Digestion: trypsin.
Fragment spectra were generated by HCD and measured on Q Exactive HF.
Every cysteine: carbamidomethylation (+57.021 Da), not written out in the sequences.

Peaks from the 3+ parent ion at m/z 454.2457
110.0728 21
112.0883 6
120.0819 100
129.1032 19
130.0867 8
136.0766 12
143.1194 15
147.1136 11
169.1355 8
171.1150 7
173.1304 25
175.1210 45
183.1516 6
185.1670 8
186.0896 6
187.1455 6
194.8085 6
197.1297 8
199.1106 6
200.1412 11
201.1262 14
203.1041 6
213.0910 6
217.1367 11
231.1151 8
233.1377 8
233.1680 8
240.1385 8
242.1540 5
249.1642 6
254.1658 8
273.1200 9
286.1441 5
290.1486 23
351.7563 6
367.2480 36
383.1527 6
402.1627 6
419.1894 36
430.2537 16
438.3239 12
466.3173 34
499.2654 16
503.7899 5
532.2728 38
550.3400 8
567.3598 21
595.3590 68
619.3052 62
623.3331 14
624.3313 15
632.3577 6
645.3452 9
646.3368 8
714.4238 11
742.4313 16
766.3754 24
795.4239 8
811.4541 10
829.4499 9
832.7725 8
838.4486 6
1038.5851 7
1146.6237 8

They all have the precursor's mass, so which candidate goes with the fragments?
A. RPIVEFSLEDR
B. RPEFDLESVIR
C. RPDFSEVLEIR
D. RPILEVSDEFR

Selected: A, RPIVEFSLEDR. Per candidate, the matched b and y ions number 12 for A, 2 for B, 2 for C and 3 for D.

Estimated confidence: firm, 99%
Peak identities: 112.0883 imm(R-NH3) | 120.0819 imm(F) | 173.1304 int(SL-CO) | 175.1210 y1 | 201.1262 int(SL) | 254.1658 b2 | 273.1200 y2-NH3 | 290.1486 y2 | 367.2480 b3 | 402.1627 y3-NH3 | 419.1894 y3 | 438.3239 a4 | 466.3173 b4 | 532.2728 y4 | 595.3590 b5 | 619.3052 y5 | 742.4313 b6 | 766.3754 y6 | 811.4541 b7-H2O | 829.4499 b7